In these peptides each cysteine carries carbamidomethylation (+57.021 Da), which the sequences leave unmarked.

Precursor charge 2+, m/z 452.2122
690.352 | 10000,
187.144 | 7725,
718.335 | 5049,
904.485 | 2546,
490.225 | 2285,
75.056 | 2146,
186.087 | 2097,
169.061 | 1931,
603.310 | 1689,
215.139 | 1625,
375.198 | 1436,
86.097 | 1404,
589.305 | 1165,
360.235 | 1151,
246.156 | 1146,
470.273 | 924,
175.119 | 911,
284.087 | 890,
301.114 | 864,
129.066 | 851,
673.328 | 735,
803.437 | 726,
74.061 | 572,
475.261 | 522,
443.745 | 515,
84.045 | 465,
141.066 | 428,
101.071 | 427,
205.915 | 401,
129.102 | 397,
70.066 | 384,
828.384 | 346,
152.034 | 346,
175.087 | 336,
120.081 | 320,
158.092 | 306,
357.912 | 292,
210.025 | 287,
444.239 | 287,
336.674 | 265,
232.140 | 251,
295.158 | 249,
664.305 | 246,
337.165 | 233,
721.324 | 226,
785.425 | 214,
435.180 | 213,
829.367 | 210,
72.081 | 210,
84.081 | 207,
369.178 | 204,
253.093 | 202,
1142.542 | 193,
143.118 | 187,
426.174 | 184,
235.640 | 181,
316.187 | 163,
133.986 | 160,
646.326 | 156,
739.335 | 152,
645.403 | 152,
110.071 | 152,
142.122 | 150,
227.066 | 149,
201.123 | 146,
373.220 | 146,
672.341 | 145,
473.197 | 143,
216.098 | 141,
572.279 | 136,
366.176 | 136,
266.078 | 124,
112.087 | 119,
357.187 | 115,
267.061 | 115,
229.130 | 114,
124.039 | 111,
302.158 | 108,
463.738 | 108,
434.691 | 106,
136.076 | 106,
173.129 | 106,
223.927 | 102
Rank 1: GQDLDEAR (99%)
Modified residues: none; Formula: C35H58N12O16; Calculated mass: 902.4094 Da; Precursor error: +0.5 ppm; Bonds covered: 6 of 7; Residues the ladder does not order: G1-Q2
Fragment matches:
- 84.045: imm E-H2O
- 86.097: imm L/I
- 101.071: imm Q
- 112.087: imm R-NH3
- 158.092: a2
- 169.061: b2-NH3
- 175.119: y1
- 186.087: b2
- 229.130: y2-NH3
- 246.156: y2
- 284.087: b3-NH3
- 301.114: b3
- 302.158: y5^2+
- 357.187: y3-H2O
- 375.198: y3
- 473.197: y4-NH3
- 490.225: y4
- 603.310: y5
- 718.335: y6
- 828.384: y7-H2O
- 829.367: y7-NH3

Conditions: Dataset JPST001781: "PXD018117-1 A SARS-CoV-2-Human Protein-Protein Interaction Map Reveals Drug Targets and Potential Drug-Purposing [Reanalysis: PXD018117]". The protein sample was treated with trypsin for digestion. The mass spectrometer used for acquisition was Q Exactive Plus.